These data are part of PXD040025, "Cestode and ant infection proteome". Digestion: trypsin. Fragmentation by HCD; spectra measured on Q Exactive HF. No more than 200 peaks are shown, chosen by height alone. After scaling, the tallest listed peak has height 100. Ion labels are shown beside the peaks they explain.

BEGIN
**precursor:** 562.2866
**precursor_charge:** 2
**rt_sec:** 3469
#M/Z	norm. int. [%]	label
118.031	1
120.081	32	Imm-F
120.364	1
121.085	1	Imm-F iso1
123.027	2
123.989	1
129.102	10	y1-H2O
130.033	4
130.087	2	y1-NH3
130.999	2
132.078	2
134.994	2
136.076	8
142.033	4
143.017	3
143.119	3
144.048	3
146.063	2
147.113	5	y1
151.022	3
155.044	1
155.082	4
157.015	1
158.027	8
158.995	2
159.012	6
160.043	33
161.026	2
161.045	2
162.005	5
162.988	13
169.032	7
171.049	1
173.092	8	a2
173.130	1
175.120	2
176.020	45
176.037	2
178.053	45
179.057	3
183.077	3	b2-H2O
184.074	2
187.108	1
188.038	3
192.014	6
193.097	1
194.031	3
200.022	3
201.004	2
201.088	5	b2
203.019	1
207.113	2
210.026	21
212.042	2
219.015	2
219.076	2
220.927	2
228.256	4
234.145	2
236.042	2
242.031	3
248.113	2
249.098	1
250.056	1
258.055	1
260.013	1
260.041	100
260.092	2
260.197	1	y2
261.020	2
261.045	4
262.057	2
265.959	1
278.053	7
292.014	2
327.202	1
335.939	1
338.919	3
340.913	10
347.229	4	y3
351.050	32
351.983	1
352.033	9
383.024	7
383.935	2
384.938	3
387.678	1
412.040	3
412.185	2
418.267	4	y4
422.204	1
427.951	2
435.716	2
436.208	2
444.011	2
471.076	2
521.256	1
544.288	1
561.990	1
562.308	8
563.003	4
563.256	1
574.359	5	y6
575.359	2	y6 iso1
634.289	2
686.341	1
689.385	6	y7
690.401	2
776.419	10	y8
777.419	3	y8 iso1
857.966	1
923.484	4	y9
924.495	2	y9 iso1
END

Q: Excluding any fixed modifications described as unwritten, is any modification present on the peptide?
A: Nope.

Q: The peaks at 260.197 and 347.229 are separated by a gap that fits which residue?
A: The interval measures 87.032 and matches serine (S), residue mass 87.032.

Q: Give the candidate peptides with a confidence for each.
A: {"EAFSDGVASIK": "very high"}

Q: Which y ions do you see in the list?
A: y1, y2, y3, y4, y6, y7, y8 and y9.

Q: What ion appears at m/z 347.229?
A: The signal at m/z 347.229 corresponds to y3, namely the last 3 residues (SIK), charge 1+.